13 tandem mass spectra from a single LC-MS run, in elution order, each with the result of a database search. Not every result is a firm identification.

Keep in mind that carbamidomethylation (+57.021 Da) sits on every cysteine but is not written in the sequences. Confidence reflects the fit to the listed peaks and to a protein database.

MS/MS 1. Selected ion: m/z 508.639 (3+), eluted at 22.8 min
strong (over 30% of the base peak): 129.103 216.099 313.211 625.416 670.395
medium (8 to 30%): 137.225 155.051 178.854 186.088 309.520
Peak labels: none made
Match: unidentified

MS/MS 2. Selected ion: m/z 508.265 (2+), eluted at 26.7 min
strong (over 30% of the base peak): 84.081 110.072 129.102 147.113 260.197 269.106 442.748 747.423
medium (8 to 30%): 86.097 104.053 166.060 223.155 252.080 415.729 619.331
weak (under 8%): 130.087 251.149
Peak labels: y1 (147.113), y2 (260.197), y5 (619.331), y6 (747.423), y7^2 (442.748), b2 (269.106), y1-H2O (129.102), y1-NH3 (130.087), K-NH3 immonium (84.081), L/I immonium (86.097), M immonium (104.053), H immonium (110.072)
Match: MHKETELK
Assignment confidence: high
Alternatives: none in contention
Cleavages seen: 5 of 7
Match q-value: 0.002
From protein: Thiamine triphosphatase (ygiF, Q88CJ4)
Position in protein: 1-8
Order taken from the database: E4-E6

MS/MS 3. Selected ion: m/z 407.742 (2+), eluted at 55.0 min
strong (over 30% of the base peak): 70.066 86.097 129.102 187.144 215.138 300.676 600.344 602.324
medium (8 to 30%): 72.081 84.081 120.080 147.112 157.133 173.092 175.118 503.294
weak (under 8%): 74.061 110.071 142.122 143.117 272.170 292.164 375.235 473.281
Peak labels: y1 (175.118), y3 (375.235), y4 (503.294), y5 (600.344), y5^2 (300.676), b2 (215.138), y5-NH3^2 (292.164), a2 (187.144), P immonium (70.066), T immonium (74.061), L/I immonium (86.097)
Match: LTPQSIR
Assignment confidence: moderate
Alternatives: none in contention

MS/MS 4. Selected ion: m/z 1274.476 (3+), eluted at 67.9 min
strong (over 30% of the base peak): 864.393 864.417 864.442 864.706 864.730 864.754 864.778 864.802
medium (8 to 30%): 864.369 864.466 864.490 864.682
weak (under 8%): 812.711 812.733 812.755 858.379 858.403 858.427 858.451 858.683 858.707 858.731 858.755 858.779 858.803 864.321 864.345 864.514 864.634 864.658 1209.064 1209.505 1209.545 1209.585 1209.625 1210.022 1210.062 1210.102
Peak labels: none made
Match: no peptide assigned

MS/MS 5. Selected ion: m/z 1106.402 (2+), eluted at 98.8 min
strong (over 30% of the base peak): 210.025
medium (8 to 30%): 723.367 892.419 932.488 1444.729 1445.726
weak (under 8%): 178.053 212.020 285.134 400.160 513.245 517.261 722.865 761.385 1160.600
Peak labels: none made
Match: no reliable match

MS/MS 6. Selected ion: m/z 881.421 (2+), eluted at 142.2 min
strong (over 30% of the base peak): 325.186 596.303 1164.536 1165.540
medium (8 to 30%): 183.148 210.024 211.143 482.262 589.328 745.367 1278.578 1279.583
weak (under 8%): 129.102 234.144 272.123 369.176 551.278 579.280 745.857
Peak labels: none made
Match: no confident match

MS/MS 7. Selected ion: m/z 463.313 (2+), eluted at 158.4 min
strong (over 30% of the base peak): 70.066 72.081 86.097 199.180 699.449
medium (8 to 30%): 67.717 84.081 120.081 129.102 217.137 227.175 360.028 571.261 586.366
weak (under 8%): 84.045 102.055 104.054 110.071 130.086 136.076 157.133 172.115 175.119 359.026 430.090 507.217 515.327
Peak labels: y1 (175.119), y4 (515.327), y5 (586.366), y6 (699.449), b2 (227.175), a2 (199.180), V immonium (72.081), Q-NH3 immonium (84.045), L/I immonium (86.097)
Match: LLLAQIVR
Assignment confidence: moderate
Alternatives: none in contention

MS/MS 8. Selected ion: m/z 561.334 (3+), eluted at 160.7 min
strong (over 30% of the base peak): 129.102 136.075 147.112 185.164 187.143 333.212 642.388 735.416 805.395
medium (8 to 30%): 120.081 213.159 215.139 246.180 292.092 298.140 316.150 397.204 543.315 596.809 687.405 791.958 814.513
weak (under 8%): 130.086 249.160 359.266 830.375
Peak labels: none made
Match: no reliable match

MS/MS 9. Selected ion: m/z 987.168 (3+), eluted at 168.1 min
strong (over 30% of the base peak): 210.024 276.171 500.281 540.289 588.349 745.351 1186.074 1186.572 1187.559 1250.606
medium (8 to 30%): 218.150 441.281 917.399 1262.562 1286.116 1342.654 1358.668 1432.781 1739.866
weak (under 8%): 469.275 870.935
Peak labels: none made
Match: unidentified

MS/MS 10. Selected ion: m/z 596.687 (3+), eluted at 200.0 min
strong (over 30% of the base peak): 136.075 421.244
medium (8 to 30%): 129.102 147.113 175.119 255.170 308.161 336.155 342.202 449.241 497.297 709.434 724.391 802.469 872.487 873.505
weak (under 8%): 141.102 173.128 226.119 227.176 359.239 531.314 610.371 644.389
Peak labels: none made
Match: none found

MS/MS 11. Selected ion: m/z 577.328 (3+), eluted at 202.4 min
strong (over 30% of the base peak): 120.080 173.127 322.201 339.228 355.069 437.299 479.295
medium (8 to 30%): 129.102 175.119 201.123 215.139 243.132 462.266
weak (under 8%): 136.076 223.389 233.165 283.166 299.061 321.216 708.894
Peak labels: none made
Match: unassigned

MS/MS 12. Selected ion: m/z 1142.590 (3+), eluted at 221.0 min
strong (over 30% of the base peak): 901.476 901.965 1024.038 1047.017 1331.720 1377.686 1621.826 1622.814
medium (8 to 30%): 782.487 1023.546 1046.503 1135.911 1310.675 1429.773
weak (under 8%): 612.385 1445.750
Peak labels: none made
Match: no reliable match

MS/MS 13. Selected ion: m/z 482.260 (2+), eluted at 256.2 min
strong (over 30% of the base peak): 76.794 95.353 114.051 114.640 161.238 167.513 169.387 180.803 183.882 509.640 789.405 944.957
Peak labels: none made
Match: unassigned

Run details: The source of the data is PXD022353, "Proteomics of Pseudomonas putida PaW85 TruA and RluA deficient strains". The sample was obtained from Pseudomonas putida KT2440. Recorded for this sample: strain: PaW85 (KT2440 isogenic); material: whole cells; genotype: truA deletion; medium: M9 glucose + casamino acids; time: mid-log phase. Digestion of the proteins employed trypsin. Tandem mass spectra were obtained on LTQ Orbitrap XL.